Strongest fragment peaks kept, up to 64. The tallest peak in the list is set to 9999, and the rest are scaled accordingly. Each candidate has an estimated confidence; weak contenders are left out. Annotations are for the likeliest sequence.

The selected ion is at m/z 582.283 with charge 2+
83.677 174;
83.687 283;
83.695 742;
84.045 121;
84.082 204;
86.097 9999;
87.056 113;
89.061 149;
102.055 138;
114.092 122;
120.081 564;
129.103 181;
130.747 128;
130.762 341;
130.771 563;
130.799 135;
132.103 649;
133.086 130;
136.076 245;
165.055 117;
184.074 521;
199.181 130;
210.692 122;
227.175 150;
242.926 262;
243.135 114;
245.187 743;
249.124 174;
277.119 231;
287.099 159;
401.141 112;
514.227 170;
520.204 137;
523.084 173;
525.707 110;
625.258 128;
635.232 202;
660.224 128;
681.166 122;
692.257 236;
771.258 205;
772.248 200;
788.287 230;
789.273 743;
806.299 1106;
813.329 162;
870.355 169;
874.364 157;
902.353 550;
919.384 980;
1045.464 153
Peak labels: y1 +L 132.10; y2 +I 245.19; b2 +FE 277.12; b4 +EN 520.20; b5 +D 635.23; b6 +G 692.26; b7 +N 806.30; b8 +I 919.38; y1-H2O 114.09; y2-H2O 227.18; b7-H2O 788.29; b7-NH3 789.27; b8-NH3 902.35; a2 249.12; internal NDG 287.10; internal NDGN 401.14; imm E-H2O 84.05; imm L/I 86.10; imm N 87.06; imm E 102.06; imm F 120.08
Sequences that fit:
* FEENDGNIIL	near certain
PTMs: none | Backbone bonds with an ion: 7 of 9 | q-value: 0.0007

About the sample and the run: The sample derives from Homo sapiens. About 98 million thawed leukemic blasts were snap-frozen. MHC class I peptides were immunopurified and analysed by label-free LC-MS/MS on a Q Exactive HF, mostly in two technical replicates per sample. Sample details: material: leukemic blasts; clinical group: acute myeloid leukemia; extract: MHC class I peptides. No protease was used to prepare these peptides. Tandem mass spectra were obtained on Q Exactive HF.